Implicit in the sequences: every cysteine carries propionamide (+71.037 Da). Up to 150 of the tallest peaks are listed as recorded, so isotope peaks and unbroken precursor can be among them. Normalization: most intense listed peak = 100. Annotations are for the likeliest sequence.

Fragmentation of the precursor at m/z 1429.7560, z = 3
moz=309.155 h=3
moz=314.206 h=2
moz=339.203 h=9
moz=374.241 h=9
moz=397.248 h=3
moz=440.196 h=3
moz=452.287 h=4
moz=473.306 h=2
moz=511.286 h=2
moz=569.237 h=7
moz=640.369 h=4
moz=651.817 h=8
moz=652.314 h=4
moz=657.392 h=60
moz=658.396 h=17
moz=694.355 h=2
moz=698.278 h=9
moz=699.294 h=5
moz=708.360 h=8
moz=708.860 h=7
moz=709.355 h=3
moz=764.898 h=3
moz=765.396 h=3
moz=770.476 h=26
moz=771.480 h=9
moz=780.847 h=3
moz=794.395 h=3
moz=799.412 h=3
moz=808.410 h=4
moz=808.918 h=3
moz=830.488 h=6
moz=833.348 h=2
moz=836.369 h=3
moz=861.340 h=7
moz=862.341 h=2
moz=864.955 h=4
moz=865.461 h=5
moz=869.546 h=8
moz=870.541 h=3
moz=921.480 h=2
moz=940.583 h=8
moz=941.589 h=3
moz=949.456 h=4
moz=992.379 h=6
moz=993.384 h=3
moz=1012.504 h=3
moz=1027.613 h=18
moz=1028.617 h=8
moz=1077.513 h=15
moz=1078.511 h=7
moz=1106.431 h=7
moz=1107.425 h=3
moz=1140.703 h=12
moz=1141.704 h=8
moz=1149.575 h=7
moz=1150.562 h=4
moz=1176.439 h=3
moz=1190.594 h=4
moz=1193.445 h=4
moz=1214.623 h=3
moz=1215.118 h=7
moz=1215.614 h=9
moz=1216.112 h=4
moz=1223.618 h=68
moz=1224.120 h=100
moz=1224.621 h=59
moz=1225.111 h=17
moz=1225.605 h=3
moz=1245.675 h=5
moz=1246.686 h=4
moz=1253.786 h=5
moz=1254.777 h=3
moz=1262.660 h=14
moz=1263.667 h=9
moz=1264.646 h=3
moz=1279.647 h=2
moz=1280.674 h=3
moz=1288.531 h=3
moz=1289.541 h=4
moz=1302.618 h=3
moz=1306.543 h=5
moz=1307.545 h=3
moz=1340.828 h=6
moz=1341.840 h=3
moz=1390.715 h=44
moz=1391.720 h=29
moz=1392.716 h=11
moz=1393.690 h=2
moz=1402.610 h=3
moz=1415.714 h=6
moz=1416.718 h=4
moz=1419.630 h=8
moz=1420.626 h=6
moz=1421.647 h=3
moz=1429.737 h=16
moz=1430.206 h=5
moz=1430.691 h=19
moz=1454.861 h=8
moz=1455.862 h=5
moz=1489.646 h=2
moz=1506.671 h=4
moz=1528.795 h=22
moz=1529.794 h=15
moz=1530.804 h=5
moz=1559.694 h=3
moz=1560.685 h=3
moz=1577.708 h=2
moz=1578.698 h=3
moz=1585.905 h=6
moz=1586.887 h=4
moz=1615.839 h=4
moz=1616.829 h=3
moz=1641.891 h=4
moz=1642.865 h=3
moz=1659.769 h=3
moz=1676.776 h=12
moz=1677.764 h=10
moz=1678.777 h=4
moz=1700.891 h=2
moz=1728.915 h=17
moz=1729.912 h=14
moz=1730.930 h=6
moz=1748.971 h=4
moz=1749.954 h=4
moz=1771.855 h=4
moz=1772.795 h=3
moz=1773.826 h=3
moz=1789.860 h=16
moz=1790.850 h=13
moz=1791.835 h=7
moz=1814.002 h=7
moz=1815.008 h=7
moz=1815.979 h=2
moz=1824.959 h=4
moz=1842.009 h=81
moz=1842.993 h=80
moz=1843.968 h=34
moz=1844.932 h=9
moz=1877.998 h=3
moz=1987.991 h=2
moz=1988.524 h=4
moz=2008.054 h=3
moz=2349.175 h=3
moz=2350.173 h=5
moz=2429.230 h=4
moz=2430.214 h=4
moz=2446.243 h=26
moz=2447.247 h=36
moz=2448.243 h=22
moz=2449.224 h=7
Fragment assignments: 1224.120 y22 2+ isotope, 1842.009 b16, 1223.618 y22 2+, 657.392 y6, 1224.621 y22 2+ 2nd isotope, 1390.715 b12, 2447.247 y22 isotope, 1391.720 b12 isotope, 2446.243 y22, 770.476 y7, 2448.243 y22 2nd isotope, 1027.613 y10, 658.396 y6 isotope, 1728.915 b15, 1729.912 b15 isotope, 1262.660 b11, 1140.703 y11, 1392.716 b12 2nd isotope, 698.278 internal-PPNMEE, 1215.614 y22-NH3 2+ isotope, 339.203 internal-LQP, 771.480 y7 isotope, 1263.667 b11 isotope, 374.241 y3, 940.583 y9, 869.546 y8, 1028.617 y10 isotope, 1454.861 y14, 1141.704 y11 isotope, 1814.002 a16, 1215.118 y22-NH3 2+, 1815.008 a16 isotope, 569.237 internal-PPNME, 1149.575 b10, 1340.828 y13, 1585.905 y15, 1730.930 b15 2nd isotope, 1455.862 y14 isotope, 1253.786 y12, 865.461 b15 2+ isotope, 2350.173 y21 isotope, 864.955 b15 2+, 2430.214 y22-NH3 isotope, 1748.971 y16, 640.369 y6-NH3, 2429.230 y22-NH3, 808.410 b14 2+, 452.287 internal-PQLI, 1824.959 b16-NH3, 1615.839 b14, 1216.112 y22-NH3 2+ 2nd isotope, 2349.175 y21, 808.918 b14 2+ isotope, 941.589 y9 isotope, 309.155 internal-PPN, 440.196 internal-PPNM, 1214.623 y22-H2O 2+, 397.248 internal-VLPS, 1877.998 y17, 1341.840 y13 isotope, 799.412 b14-H2O 2+, 1616.829 b14 isotope, 1012.504 b9, 473.306 y4, 314.206 b3, 511.286 internal-PSVLN
Call: SLLPADCQIHLQPQLIPPNMEEYMNSLLSAVLPSVLNK (0.99)
Modifications: only the fixed ones
Chemical formula: C191H312N48O57S3
Precursor mass error: +7.2 ppm
Matched intensity: 62%
Stretches of unproven order: S1-L3, P4-I9, P13-Q14, P18-E21, P33-S34, L36-K38

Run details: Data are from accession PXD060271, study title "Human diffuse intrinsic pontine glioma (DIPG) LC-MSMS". Sample source (organism): Homo sapiens. Proteins were proteolysed with trypsin. Fragmentation was carried out by HCD, with Q Exactive HF as the instrument.